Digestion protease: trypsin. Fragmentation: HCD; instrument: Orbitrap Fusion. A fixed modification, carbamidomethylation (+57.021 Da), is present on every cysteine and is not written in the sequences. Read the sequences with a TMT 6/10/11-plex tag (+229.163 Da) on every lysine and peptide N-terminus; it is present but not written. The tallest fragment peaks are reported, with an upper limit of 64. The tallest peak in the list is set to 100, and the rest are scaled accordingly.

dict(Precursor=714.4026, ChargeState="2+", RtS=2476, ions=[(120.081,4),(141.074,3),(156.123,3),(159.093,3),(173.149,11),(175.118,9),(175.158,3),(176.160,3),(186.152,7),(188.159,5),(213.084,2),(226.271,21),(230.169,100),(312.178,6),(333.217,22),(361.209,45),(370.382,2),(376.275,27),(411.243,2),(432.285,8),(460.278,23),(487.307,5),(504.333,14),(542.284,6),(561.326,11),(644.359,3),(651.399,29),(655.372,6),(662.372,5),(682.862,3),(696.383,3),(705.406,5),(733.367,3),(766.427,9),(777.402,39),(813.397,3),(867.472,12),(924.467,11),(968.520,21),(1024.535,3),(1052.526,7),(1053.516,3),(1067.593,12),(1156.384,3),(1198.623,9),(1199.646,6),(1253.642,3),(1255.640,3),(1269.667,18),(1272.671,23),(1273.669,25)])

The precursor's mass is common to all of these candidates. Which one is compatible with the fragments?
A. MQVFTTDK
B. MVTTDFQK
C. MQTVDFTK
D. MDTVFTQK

Choose B, MVTTDFQK.

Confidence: firm, 99%
Fragment matches:
| m/z | ion |
|---|---|
| 120.081 | immonium F |
| 230.169 | intact tag |
| 333.217 | a1 |
| 361.209 | b1 |
| 376.275 | y1 |
| 432.285 | a2 |
| 460.278 | b2 |
| 487.307 | y2-NH3 |
| 504.333 | y2 |
| 561.326 | b3 |
| 644.359 | b4-H2O |
| 651.399 | y3 |
| 662.372 | b4 |
| 766.427 | y4 |
| 777.402 | b5 |
| 867.472 | y5 |
| 924.467 | b6 |
| 968.520 | y6 |
| 1024.535 | a7 |
| 1052.526 | b7 |
| 1067.593 | y7 |